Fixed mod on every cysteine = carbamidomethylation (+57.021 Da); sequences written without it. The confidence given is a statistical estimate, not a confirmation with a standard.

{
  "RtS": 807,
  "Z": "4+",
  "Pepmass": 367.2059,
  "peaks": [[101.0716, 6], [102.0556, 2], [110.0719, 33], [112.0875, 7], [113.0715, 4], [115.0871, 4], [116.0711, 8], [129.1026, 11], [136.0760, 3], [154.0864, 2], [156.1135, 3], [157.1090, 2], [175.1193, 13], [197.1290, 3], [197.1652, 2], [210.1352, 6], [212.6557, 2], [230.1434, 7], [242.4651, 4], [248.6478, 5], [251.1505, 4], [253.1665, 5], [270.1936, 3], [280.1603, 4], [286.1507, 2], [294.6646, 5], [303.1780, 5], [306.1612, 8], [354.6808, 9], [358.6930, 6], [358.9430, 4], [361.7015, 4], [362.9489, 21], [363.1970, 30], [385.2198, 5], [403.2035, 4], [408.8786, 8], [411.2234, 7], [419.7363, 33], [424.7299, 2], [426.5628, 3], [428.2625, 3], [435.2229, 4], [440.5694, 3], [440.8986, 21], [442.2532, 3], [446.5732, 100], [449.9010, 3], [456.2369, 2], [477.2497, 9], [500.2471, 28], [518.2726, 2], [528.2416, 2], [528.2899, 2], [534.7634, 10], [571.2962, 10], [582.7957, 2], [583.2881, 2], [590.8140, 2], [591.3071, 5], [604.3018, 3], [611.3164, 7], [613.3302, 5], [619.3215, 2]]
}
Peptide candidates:
* KLRDDLHERQR (confidence 0.99)
Chemical formula: C60H104N24O19
Calculated monoisotopic mass: 1464.7910 Da
Share of listed intensity explained: 74%
Cleavages seen: 10 of 10
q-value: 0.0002
Ions assigned: {"446.5732": "y10+++", "110.0719": "immonium H", "419.7363": "y6++", "363.1970": "y5++", "500.2471": "int. LRDD", "362.9489": "precursor-NH3++++", "175.1193": "y1", "571.2962": "y4-NH3", "534.7634": "y8++", "354.6808": "y5-NH3++", "477.2497": "y7++", "306.1612": "b5-NH3++", "408.8786": "y9+++", "411.2234": "y6-NH3++", "230.1434": "y3++", "112.0875": "immonium R-NH3", "611.3164": "b5-NH3", "101.0716": "immonium Q", "303.1780": "y2", "294.6646": "y4++", "385.2198": "int. LRD", "248.6478": "b4-NH3++", "251.1505": "int. LH", "280.1603": "y6+++", "242.4651": "y5+++", "442.2532": "y3-NH3", "604.3018": "y9-NH3++", "270.1936": "int. LR", "286.1507": "y2-NH3", "102.0556": "immonium E", "157.1090": "y1-H2O"}

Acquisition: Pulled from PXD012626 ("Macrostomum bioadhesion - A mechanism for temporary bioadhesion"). Sample from Macrostomum lignano. Recorded for this sample: strain: DV1; material: tail tissue; extract: deglycosylated. The protein sample was treated with Lys-N for digestion. For these measurements the instrument was Q Exactive and fragmentation was done by HCD.